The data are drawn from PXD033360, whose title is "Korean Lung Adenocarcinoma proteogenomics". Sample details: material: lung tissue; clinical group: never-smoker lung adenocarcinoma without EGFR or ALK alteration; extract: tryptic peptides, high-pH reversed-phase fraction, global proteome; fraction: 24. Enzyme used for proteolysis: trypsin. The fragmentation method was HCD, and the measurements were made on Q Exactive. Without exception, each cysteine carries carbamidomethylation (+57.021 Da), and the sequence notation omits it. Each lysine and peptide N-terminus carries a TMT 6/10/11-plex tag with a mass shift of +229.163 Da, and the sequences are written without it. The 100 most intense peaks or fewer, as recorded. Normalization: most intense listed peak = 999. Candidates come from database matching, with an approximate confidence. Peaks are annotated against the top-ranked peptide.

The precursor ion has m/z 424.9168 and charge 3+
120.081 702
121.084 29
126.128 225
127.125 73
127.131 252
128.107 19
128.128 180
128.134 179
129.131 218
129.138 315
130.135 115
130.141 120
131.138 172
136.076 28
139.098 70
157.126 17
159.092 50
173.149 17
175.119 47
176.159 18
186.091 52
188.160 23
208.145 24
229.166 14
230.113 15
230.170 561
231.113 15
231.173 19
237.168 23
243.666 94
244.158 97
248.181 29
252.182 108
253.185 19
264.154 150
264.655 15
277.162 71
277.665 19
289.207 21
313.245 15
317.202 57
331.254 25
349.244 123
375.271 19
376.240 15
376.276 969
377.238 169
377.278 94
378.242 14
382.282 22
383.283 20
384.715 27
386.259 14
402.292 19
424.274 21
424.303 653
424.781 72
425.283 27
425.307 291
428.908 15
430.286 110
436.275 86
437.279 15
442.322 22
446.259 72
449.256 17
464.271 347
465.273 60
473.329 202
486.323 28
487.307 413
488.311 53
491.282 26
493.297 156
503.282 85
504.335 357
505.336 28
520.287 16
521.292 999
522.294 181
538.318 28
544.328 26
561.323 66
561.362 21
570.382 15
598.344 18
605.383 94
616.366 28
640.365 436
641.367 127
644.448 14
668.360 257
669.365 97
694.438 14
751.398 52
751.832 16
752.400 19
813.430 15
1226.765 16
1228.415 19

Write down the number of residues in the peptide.
Residues: 7.

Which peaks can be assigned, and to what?
- y_1 +K, 376.276
- y_2 +Q, 504.335
- y_3 +T, 605.383
- b_1 +F, 377.238
- b_2 +S, 464.271
- b_3 +G, 521.292
- b_4 +F, 668.360
- y_2-H2O, 486.323
- y_2-NH3, 487.307
- y_2-NH3++, 244.158
- b_2-H2O, 446.259
- b_3-H2O, 503.282
- b_5-H2O, 751.398
- a_1, 349.244
- a_2, 436.275
- a_3, 493.297
- a_4, 640.365
- int TQ, 230.113
- imm F, 120.081
- whole tag, 230.170
- reporter, 126.128
- reporter, 127.125
- reporter, 127.131
- reporter, 128.128
- reporter, 128.134
- reporter, 129.131
- reporter, 129.138
- reporter, 130.135
- reporter, 130.141
- reporter, 131.138
- imm F isotope, 121.084
- whole tag isotope, 231.173
- y_1 isotope, 377.278
- b_1 isotope, 378.242
- a_2 isotope, 437.279
- b_2 isotope, 465.273
- y_2-NH3 isotope, 488.311
- y_2 isotope, 505.336
- b_3 isotope, 522.294
- a_4 isotope, 641.367
- b_4 isotope, 669.365
- b_5-H2O isotope, 752.400

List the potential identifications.
FSGFTQK [0.98]

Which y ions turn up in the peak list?
y1, y2 and y3.

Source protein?
Cytochrome c oxidase subunit 7A2-like, mitochondrial (COX7A2L, O14548), residues 5 to 11.

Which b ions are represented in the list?
b1, b2, b3 and b4.

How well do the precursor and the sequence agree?
With a calculated m/z of 424.9166, the error comes to +0.5 ppm.